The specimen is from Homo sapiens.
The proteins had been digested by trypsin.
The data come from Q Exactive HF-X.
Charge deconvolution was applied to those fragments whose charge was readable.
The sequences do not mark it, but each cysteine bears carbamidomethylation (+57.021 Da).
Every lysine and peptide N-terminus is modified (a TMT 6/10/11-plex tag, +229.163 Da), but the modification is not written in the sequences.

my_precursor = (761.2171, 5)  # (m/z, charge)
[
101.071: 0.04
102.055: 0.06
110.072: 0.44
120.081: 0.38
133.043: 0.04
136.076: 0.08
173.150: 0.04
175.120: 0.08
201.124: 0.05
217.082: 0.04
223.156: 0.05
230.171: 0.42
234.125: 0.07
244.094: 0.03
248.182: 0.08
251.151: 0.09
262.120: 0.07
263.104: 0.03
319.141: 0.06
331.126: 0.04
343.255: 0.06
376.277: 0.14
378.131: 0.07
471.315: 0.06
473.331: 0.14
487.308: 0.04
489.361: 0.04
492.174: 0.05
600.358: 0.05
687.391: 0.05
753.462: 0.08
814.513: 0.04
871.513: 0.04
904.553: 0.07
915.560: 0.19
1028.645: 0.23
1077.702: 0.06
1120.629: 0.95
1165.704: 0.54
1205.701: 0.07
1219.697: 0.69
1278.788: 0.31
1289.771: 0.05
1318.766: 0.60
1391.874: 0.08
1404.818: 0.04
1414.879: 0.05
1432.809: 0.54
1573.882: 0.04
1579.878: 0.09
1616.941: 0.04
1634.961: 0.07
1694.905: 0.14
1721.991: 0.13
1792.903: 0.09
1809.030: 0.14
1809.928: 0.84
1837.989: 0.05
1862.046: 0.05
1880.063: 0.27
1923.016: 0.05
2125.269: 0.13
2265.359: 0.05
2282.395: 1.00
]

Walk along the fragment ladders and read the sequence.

Precursor: m/z 761.2171; charge: 5+; neutral mass: 3801.049 Da.

Series: y; read from: C-terminus; start: water plus a proton (19.018):
y1 376.277: +357.259 = K(+229.16)
y2 473.331: +97.054 = P
y? 814.513: +341.182 = a gap that this step does not resolve
y? 915.560: +101.047 = T
y? 1028.645: +113.085 = L/I
y? 1165.704: +137.059 = H
y? 1278.788: +113.084 = L/I
y? 1391.874: +113.086 = L/I
y? 1634.961: +243.087 = a gap, perhaps D + Q, or E + N, or G + W
y? 1721.991: +87.030 = S
y? 1809.030: +87.039 = S
y? 1880.063: +71.033 = A
From the final y ion to the full peptide (MH+): 1921.99 = a gap that this step does not resolve

Reading from the N-terminal end, the b series starts at a proton (1.007):
b? 904.553: +903.546 = a gap that this step does not resolve
b? 1120.629: +216.076 = a gap, perhaps D + T, or E + S
b? 1219.697: +99.068 = V
b? 1318.766: +99.069 = V
b? 1432.809: +114.043 = N
b? 1579.878: +147.069 = F
b? 1694.905: +115.027 = D
b? 1809.928: +115.023 = D
b? 1923.016: +113.088 = L/I

So far the sequence reads <gap 903.546><gap 216.076>VVNFDDLASS<gap 243.087>LLHLT<gap 341.182>PK, with masses in place of the unread parts. Each L may be isoleucine.

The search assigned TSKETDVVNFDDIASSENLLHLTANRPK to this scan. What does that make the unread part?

The gap of 903.546 is (+229.16)-TSK(+229.16)E, calculated 903.543.
The gap of 216.076 is TD, calculated 216.075.
The gap of 243.087 is EN, calculated 243.086.
The gap of 341.182 is ANR, calculated 341.181.
Calculated mass 3801.052 Da; observed 3801.049 Da.

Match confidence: 99%
Fragment annotation: 376.277 = y1 | 473.331 = y2 | 814.513 = y5 | 915.560 = y6 | 1028.645 = y7 | 1165.704 = y8 | 1278.788 = y9 | 1391.874 = y10 | 753.462 = y11^2 | 1634.961 = y12 | 1721.991 = y13 | 1809.030 = y14 | 1880.063 = y15 | 904.553 = b4 | 1120.629 = b6 | 1219.697 = b7 | 1318.766 = b8 | 1432.809 = b9 | 1579.878 = b10 | 1694.905 = b11 | 1809.928 = b12 | 1923.016 = b13 | 1616.941 = y12-H2O | 1862.046 = y15-H2O | 1792.903 = b12-NH3 | 1404.818 = a9 | 217.082 = TD internal | 223.156 = LH-CO internal | 234.125 = NF-CO internal | 244.094 = EN internal | 251.151 = LH internal | 262.120 = NF internal | 263.104 = FD internal | 331.126 = SEN internal | 378.131 = FDD internal | 487.308 = KE internal | 492.174 = NFDD internal | 102.055 = Imm-E | 110.072 = Imm-H | 120.081 = Imm-F | 230.171 = intact tag